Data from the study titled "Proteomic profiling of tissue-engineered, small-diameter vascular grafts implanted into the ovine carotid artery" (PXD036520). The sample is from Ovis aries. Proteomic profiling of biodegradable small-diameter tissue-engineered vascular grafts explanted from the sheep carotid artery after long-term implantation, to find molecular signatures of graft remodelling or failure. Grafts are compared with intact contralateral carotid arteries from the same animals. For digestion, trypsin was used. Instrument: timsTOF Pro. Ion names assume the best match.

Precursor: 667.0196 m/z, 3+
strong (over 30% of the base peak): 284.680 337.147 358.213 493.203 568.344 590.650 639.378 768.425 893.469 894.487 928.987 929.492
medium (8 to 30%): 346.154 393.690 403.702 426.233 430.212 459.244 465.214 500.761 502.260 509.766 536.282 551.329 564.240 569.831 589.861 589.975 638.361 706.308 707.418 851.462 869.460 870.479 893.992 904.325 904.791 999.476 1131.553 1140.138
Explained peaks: 358.213 is y3 +NPK, 568.344 is y5 +PL, 284.680 is y5(2+), 639.378 is y6 +A, 768.425 is y7 +E, 869.460 is y8 +T, 893.469 is y16(2+), 928.987 is y17(2+) +A, 706.308 is b6, 551.329 is y5-NH3, 851.462 is y8-H2O, 426.233 is y8-H2O(2+), 638.361 is y12-H2O(2+), 999.476 is b9-H2O, 493.203 is PEEH internal
Proposed sequence: (carb)-VAPEEHPTLLTEAPLNPK - low, 40%
Measured neutral mass: 1998.037 Da